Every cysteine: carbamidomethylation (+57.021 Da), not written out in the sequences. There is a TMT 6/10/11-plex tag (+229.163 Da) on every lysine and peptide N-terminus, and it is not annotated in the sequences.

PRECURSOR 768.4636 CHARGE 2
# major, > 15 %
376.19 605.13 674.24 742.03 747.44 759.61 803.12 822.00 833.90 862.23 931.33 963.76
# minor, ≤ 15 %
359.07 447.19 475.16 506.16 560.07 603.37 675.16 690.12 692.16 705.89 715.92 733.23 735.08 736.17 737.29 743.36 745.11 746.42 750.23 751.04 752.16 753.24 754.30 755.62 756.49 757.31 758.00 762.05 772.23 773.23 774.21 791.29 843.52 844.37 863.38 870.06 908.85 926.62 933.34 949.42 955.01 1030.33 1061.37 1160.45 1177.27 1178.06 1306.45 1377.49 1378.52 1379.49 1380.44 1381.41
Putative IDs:
1. EFVSAVAQVK [almost certain, 99%]
PTMs: only the fixed ones | Chemical formula: C65[13C]8H120N14[15N]2O19 | Calculated monoisotopic mass: 1534.9125 Da | Error: +0.1 ppm | Backbone bonds with an ion: 8 of 9 | From protein: FRY like transcription coactivator (Fryl, F8VQ05) | Taxon: Mus musculus | Neutral mass: 1534.913 Da | Stretches of unproven order: E1-F2
Peak assignments: 376.19 = y1 +K | 475.16 = y2 +V | 603.37 = y3 +Q | 674.24 = y4 +A | 773.23 = y5 +V | 931.33 = y7 +SA | 1030.33 = y8 +V | 506.16 = b2 +EF | 605.13 = b3 +V | 692.16 = b4 +S | 862.23 = b6 +AV | 933.34 = b7 +A | 1061.37 = b8 +Q | 1160.45 = b9 +V | 759.61 = prec-H2O^2 | 774.21 = y5 M+1 | 863.38 = b6 M+1

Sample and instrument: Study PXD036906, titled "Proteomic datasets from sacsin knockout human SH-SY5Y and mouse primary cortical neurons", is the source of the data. The origin of the sample is Mus musculus. Proteins were subjected to digestion with trypsin. The data were collected using CID fragmentation. The fragment scans are low resolution (about ±0.5 m/z).